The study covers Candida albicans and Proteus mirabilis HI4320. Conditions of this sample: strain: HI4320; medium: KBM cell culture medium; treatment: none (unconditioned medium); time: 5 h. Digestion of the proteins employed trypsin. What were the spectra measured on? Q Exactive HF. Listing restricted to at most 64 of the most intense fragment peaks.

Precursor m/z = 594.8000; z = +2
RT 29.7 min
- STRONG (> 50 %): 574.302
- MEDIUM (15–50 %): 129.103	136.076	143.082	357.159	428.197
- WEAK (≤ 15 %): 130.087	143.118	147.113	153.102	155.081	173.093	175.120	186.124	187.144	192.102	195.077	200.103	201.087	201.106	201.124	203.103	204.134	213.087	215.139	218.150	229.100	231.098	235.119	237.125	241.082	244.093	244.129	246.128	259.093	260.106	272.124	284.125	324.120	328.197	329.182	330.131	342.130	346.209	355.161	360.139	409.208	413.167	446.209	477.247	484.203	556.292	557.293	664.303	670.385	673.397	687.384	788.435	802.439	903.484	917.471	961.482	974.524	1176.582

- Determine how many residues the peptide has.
  11 residues in total.

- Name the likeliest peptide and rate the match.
  AAEETIPMQAK
Reliability: almost certain

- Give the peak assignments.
  574.302	y5
357.159	internal PMQ
129.103	y1-H2O
143.082	b2
428.197	internal PMQA
329.182	y3-NH3
346.209	y3
342.130	internal EET-H2O
328.197	y3-H2O
272.124	b3
477.247	y4
687.384	y6
147.113	y1
130.087	y1-NH3
218.150	y2
788.435	y7
360.139	internal EET
917.471	y8
244.129	a3
330.131	internal AEE
484.203	b5-H2O
201.124	y2-NH3

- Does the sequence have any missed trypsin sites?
  Missed sites: 0.

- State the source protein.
  PTS-dependent dihydroxyacetone kinase, ADP-binding subunit (dhaL, B4EW91, Proteus mirabilis), residues 165 to 175.